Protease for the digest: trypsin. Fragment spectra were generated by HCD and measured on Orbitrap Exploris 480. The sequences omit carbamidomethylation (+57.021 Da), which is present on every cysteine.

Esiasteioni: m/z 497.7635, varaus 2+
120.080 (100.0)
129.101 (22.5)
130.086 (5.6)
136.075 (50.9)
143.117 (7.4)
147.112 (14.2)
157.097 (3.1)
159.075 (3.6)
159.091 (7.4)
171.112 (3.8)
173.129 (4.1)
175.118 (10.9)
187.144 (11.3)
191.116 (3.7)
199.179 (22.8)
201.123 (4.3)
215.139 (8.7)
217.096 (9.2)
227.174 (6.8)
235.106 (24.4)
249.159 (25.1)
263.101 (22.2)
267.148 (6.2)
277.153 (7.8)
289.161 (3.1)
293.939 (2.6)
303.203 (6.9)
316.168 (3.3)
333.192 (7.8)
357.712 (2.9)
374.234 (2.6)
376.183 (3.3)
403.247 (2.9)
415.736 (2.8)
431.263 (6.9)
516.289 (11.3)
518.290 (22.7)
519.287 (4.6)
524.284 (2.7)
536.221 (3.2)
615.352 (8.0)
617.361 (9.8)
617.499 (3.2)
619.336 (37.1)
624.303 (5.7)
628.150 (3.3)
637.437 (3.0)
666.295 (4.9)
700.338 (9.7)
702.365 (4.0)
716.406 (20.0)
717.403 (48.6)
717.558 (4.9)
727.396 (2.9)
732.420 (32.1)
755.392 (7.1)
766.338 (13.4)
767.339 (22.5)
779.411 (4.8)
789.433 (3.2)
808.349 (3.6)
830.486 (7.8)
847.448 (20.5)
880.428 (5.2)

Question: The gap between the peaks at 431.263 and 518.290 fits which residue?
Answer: Gap of 87.027 observed, consistent with residue mass 87.032 for serine (S).

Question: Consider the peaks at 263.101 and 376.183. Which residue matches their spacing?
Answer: The gap comes to 113.082. The residue that fits is leucine or isoleucine (L/I), residue mass 113.084.

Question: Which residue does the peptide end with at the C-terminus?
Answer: It is lysine (K).

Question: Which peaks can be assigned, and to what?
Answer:
| m/z | ion |
|---|---|
| 147.112 | y1 |
| 303.203 | y3 |
| 374.234 | y4 |
| 431.263 | y5 |
| 518.290 | y6 |
| 619.336 | y7 |
| 732.420 | y8 |
| 847.448 | y9 |
| 263.101 | b2 |
| 376.183 | b3 |
| 129.101 | y1-H2O |
| 130.086 | y1-NH3 |
| 357.712 | y8-H2O++ |
| 235.106 | a2 |
| 120.080 | imm(F) |

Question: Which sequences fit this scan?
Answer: FDLTSGAGVK
Confidence: 0.99

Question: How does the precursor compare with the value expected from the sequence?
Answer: The calculated m/z comes out at 497.7638, for an error of -0.7 ppm.

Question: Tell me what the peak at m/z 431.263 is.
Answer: Peak m/z 431.263 -> y5: the last 5 residues (GAGVK), charge 1+.

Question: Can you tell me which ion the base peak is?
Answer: The ion imm(F) accounts for m/z 120.080: the immonium ion of phenylalanine.